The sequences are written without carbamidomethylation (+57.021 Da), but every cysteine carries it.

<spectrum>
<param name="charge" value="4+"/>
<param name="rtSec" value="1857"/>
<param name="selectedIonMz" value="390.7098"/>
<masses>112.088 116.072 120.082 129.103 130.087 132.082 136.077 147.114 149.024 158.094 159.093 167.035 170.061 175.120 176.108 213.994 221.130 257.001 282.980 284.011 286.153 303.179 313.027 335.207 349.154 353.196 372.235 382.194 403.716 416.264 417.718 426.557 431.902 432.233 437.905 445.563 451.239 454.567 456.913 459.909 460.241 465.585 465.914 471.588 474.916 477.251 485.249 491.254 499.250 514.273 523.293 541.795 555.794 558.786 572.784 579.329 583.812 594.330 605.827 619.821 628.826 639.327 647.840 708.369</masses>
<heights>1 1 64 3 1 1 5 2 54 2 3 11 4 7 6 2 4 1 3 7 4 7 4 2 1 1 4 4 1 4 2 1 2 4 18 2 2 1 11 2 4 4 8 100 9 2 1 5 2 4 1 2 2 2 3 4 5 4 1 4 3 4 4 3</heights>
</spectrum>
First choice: FTQRYREYLQR (prob. 99%)
PTMs: none
Elemental formula: C70H106N22O19
Matched intensity: 56%
Bonds covered: 8 of 10
Species: Homo sapiens
Measured neutral mass: 1558.810 Da
Stretches of unproven order: Q3-R4, Y5-R6
Peak assignments:
112.088,imm R-NH3
120.082,imm F
136.077,imm Y
158.094,y1-NH3
175.120,y1
221.130,a2
286.153,y2-NH3
303.179,y2
382.194,b8^3+
416.264,y3
437.905,y9^3+
471.588,y10^3+
491.254,b7^2+
514.273,y7^2+
572.784,b8^2+
579.329,y4
583.812,y8-NH3^2+
647.840,y9-NH3^2+
708.369,y5

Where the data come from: The material is from Homo sapiens. Fragmentation = HCD.